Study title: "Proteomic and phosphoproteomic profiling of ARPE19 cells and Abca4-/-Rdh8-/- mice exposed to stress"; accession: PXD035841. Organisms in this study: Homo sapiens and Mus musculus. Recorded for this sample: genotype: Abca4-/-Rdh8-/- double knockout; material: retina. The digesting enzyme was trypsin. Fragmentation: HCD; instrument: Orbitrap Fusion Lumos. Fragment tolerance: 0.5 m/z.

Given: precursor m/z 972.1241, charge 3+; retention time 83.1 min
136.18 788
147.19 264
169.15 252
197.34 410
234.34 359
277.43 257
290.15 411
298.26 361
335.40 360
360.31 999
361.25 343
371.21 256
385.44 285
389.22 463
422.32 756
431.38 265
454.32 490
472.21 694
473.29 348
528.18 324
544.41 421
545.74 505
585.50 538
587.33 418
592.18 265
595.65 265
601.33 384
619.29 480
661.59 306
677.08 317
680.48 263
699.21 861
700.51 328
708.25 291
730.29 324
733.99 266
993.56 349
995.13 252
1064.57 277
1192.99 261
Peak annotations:
136.18: imm Y
147.19: y1
234.34: y2
290.15: b2
335.40: y3
371.21: b3-H2O
389.22: b3
422.32: y4
585.50: y5
595.65: b11++
661.59: y11++
680.48: a6
708.25: b6
993.56: y8 or b9
1064.57: y9
Putative IDs:
  EC(+57.02)VTFAADVPVYIAGQ(+0.98)QAFFNYSTSK, 45%
  EC(+57.02)VTFAADVPVYIAGQQ(+0.98)AFFNYSTSK, 30%
  EC(+57.02)VTFAADVPVYIAGQQAFFNYSTSK isolated at M+1, 10%